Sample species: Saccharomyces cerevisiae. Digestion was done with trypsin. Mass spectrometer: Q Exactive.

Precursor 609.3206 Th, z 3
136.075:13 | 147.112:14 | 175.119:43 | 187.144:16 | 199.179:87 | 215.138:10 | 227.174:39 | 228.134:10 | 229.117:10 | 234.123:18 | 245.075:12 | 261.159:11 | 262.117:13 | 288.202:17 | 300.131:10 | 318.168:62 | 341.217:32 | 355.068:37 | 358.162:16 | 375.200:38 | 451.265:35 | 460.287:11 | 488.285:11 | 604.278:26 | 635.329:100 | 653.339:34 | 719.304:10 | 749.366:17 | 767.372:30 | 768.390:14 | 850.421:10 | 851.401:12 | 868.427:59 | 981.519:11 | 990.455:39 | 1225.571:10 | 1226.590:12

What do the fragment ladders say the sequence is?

The neutral mass is 1824.940 Da for the 3+ precursor at m/z 609.3206.

With water plus a proton (19.018) as the starting point, the y ladder from the C-terminus reads:
y1 175.119: +156.101 = R
y2 288.202: +113.083 = L/I
y3 451.265: +163.063 = Y
y 653.339: +202.074 = tentatively A + M, or D + S, order unknown
y 868.427: +215.088 = tentatively N + T, or Q + S, order unknown
y 981.519: +113.092 = L/I
y 1225.571: +244.052 = tentatively D + E, order unknown
Gap between the last y ion and the whole peptide (MH+): 600.38 = a stretch of undetermined residues

b series read N-terminus first; origin at a proton (1.007):
b2 227.174: +226.167 = maybe L/I + L/I
b3 341.217: +114.043 = N
b4 488.285: +147.068 = F

From b 488.285, y 1225.571 and the neutral mass: 113.10 = L/I

These singly charged ions give only part of the sequence: {226.167}NFL{244.052}L{215.088}{202.074}YLR. Mass does not tell L from I, so L stands for either.

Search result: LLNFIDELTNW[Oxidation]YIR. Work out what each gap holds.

226.167 = LL (calculated 226.168)
244.052 = DE (calculated 244.070)
215.088 = TN (calculated 215.091)
202.074 = W[Oxidation] (calculated 202.074)
Peptide mass: 1824.941 Da (calculated).

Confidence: probable, 90%
Peak assignments: 136.075 is immonium Y, 175.119 is y1, 187.144 is LT-CO internal, 199.179 is a2, 215.138 is LT internal, 227.174 is b2, 228.134 is LN internal, 229.117 is ID internal, 234.123 is NF-CO internal, 245.075 is DE internal, 261.159 is FI internal, 262.117 is NF internal, 288.202 is y2, 341.217 is b3, 358.162 is IDE internal, 375.200 is LNF internal, 451.265 is y3, 460.287 is a4, 488.285 is b4, 635.329 is y4-H2O, 653.339 is y4, 850.421 is y6-H2O, 851.401 is y6-NH3, 868.427 is y6, 981.519 is y7, 1225.571 is y9